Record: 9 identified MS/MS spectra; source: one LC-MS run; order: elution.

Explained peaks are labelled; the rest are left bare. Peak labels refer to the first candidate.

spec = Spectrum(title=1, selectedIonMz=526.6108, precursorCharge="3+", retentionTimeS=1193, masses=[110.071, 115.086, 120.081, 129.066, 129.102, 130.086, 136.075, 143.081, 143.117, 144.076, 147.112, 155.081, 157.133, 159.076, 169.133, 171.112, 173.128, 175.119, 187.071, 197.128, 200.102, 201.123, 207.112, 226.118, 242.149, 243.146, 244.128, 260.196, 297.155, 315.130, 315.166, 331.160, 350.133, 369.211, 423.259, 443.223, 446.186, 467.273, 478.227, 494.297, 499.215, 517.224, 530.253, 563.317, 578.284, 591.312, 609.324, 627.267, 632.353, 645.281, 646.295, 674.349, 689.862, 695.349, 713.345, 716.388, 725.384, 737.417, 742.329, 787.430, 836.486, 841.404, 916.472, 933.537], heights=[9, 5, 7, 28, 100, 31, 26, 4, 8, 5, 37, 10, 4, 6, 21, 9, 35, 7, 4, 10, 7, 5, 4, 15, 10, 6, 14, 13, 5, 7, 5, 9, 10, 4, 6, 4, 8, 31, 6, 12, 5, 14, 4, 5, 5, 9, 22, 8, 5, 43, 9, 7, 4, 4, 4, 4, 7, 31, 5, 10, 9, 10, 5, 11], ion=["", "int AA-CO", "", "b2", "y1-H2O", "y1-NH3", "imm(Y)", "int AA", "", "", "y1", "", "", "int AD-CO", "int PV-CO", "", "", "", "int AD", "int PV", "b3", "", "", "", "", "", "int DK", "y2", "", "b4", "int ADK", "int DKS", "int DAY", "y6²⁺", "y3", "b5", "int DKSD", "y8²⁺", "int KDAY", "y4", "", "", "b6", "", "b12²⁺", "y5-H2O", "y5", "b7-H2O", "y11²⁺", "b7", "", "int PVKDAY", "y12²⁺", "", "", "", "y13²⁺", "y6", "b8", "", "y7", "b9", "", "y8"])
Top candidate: GAADKSDPVKDAYLK
How sure: 99%
Matched intensity: 75%
Observed mass: 1576.811 Da

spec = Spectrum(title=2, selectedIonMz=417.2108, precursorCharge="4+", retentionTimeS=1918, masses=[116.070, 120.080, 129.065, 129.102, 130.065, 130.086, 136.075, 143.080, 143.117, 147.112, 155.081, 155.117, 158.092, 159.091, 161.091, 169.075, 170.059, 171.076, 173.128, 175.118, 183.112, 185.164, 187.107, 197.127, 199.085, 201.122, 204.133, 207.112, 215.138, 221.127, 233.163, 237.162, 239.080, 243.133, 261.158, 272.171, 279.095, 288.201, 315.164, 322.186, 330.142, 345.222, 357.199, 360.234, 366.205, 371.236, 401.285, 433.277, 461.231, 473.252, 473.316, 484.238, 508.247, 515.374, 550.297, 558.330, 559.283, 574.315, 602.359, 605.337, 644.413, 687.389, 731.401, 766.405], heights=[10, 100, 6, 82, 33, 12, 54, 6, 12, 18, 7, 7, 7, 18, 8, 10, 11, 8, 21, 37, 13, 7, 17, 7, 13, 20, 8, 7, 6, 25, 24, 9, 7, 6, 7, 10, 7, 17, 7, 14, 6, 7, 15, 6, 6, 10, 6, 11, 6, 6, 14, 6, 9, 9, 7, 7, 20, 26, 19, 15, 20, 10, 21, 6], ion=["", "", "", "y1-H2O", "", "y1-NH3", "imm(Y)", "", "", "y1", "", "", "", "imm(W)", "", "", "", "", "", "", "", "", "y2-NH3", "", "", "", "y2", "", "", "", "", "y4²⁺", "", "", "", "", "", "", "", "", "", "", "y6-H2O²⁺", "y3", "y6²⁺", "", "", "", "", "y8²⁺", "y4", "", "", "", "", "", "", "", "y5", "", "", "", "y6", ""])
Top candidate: NWEKYDVEELRGK
How sure: 99%
Matched intensity: 32%
Observed mass: 1664.814 Da

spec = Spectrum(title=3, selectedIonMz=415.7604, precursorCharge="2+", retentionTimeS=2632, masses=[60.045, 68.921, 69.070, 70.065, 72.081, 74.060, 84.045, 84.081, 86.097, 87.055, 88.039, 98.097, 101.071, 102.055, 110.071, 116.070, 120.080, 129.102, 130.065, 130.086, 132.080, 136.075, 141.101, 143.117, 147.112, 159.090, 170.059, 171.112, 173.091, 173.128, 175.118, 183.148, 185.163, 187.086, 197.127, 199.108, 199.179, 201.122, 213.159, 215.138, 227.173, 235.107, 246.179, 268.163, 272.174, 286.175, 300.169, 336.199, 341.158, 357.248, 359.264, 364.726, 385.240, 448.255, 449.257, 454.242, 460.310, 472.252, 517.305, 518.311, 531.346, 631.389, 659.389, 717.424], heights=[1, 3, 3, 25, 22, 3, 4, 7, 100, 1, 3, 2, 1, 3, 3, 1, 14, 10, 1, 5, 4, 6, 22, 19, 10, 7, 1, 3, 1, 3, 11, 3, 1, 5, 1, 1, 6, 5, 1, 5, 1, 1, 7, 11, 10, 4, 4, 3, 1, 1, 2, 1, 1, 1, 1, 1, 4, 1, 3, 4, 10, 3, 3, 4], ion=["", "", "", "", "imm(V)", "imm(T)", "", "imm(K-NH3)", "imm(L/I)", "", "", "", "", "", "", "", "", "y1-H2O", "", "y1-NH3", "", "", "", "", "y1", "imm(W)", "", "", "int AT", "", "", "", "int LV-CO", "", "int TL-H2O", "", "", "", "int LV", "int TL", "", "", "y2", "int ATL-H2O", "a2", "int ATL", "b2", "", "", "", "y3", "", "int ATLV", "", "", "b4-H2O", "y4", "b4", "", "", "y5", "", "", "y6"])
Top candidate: LWATLVK
How sure: 99%
Matched intensity: 56%
Observed mass: 829.506 Da

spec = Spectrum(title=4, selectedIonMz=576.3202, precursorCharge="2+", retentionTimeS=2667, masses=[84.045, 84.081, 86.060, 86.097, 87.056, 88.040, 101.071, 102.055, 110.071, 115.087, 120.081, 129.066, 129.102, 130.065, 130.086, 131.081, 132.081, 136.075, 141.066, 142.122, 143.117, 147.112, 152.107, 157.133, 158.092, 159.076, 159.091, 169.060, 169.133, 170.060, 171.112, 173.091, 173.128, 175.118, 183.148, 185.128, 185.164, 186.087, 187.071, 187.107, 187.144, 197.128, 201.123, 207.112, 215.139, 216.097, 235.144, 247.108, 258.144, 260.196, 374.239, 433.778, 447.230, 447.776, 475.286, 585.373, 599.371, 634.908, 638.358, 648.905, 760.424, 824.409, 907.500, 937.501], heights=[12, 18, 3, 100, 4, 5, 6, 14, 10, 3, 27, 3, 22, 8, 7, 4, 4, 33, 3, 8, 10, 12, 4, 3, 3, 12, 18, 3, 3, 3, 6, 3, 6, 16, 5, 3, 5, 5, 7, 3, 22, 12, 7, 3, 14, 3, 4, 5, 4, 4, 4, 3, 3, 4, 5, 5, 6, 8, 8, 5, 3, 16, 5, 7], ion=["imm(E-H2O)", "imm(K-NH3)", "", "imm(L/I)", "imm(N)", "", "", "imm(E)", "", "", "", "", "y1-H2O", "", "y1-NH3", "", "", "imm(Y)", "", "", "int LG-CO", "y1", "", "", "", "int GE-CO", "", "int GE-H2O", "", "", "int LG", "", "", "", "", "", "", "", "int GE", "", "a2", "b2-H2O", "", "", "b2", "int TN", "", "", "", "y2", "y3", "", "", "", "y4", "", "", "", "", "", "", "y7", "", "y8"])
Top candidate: LTLGEYTNLK
How sure: 99%
Matched intensity: 60%
Observed mass: 1150.626 Da

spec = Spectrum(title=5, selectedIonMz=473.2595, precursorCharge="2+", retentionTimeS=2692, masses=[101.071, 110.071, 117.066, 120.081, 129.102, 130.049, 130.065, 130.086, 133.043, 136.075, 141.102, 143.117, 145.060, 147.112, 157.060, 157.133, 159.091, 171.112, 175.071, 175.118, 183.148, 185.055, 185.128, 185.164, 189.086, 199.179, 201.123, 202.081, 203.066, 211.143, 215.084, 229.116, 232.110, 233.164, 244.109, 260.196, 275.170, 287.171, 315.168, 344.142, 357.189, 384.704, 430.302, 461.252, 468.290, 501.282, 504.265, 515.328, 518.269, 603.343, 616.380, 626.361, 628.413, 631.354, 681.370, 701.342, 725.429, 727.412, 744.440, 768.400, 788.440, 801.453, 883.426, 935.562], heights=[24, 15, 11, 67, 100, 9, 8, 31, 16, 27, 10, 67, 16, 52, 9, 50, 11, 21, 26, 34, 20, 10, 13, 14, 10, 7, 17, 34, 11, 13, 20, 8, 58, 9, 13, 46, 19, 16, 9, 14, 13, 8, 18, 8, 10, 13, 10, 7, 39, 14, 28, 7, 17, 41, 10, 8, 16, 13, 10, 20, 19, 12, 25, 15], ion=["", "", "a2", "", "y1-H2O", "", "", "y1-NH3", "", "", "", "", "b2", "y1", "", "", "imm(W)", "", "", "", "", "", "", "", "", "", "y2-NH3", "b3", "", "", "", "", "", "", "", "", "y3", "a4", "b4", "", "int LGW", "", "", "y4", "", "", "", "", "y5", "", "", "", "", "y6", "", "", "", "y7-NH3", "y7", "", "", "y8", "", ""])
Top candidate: SGGLLGWGAK
How sure: 99%
Matched intensity: 34%
Observed mass: 944.504 Da

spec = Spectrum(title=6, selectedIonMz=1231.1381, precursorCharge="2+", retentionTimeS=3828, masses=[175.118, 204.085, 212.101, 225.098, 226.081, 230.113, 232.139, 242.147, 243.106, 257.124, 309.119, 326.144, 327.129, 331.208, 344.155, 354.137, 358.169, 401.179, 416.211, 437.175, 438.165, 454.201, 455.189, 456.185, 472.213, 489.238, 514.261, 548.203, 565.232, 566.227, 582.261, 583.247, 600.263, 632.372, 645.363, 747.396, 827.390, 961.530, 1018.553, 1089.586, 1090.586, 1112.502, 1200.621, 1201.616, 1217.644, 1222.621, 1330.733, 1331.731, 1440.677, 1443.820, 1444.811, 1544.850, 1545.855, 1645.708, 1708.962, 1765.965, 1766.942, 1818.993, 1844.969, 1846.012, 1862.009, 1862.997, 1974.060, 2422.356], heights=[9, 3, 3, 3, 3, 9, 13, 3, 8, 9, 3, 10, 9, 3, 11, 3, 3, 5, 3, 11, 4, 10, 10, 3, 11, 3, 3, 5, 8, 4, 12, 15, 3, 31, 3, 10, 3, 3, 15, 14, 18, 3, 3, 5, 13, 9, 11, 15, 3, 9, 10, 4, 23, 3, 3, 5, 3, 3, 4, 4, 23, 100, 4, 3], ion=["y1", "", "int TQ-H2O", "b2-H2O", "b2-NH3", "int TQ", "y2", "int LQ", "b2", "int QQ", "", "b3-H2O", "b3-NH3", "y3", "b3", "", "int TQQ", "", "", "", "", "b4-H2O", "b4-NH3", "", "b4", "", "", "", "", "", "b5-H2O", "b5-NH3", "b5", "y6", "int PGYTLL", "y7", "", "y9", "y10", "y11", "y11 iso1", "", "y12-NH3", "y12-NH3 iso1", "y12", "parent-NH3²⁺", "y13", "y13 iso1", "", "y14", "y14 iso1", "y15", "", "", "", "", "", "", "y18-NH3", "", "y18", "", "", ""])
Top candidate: QNTQQPGYTLLQAGTLDSTIVGR
How sure: 99%
Matched intensity: 63%
Observed mass: 2460.262 Da

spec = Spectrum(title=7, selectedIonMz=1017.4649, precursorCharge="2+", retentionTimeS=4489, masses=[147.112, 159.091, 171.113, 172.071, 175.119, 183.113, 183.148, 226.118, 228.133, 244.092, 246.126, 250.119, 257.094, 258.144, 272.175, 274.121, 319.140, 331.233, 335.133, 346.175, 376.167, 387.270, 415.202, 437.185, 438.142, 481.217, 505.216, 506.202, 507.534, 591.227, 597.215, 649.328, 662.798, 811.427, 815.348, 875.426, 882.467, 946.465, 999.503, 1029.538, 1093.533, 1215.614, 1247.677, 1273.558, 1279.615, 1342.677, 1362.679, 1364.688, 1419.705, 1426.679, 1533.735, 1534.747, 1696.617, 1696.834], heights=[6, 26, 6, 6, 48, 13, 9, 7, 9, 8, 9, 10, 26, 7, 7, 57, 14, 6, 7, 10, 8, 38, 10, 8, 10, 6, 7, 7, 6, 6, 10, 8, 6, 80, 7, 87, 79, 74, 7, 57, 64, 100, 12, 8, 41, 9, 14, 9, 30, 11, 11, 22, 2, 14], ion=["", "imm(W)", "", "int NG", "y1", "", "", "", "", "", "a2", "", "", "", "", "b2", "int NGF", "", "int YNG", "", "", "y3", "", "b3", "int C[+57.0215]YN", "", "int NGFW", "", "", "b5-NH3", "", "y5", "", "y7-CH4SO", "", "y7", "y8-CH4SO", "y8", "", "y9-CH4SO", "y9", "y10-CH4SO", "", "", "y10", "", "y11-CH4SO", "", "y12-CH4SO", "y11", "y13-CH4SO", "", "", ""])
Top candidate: LC[+57.0215]YNGFWFAPEM[+15.9949]DLVR
How sure: 99%
Matched intensity: 77%
Observed mass: 2032.915 Da

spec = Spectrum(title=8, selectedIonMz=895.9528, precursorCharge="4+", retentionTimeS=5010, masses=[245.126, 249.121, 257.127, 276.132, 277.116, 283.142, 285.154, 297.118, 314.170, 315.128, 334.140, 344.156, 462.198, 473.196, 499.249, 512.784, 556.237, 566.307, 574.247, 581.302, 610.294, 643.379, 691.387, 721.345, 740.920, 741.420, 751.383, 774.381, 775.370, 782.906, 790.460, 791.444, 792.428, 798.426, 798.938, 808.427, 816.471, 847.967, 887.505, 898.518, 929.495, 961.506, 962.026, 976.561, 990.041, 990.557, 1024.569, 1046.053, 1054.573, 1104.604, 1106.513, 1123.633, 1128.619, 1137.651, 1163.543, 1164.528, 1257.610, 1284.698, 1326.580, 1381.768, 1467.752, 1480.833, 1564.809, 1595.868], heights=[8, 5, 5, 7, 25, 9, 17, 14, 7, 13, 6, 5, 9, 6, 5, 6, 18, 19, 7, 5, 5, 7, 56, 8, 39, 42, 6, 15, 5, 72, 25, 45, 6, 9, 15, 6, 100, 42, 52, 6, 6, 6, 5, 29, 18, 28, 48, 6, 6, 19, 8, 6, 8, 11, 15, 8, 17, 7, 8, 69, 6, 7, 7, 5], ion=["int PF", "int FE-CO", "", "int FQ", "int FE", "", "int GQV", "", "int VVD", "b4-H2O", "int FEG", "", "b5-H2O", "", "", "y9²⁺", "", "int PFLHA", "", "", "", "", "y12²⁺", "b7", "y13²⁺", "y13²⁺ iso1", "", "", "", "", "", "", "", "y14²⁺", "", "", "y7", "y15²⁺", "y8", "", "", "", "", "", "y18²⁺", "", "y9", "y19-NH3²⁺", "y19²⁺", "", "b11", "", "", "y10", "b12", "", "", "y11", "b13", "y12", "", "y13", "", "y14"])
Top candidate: STGSFQINDGVGYFEGQVVDVPFLHAPGFIQVR
How sure: 90%
Matched intensity: 61%
Observed mass: 3579.782 Da

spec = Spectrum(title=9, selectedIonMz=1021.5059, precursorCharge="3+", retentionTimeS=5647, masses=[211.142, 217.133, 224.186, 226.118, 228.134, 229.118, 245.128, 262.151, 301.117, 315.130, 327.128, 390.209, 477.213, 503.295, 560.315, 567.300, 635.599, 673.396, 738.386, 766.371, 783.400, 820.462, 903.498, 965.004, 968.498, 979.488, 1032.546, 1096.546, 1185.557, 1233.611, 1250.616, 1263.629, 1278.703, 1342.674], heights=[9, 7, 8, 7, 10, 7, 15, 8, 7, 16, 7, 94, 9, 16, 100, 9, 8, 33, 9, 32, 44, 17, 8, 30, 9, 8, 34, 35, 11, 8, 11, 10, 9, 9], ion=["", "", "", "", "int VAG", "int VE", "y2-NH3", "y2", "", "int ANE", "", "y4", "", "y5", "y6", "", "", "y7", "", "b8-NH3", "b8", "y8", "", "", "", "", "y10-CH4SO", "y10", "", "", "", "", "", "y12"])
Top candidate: AIANEANVPFYSVAGSEFVEM[+15.9949]FIGIGASR
How sure: 90%
Matched intensity: 72%
Observed mass: 3061.496 Da

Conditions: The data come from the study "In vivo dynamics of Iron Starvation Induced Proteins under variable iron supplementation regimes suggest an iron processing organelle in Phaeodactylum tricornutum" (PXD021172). The sample material stems from Phaeodactylum tricornutum. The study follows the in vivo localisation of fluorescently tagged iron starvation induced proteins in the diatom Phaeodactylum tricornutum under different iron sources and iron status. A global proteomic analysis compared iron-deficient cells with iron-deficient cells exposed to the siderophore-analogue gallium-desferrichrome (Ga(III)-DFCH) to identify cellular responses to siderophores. Experimental condition: material: cells. Cleaved with trypsin. The peptides were measured on Q Exactive Plus.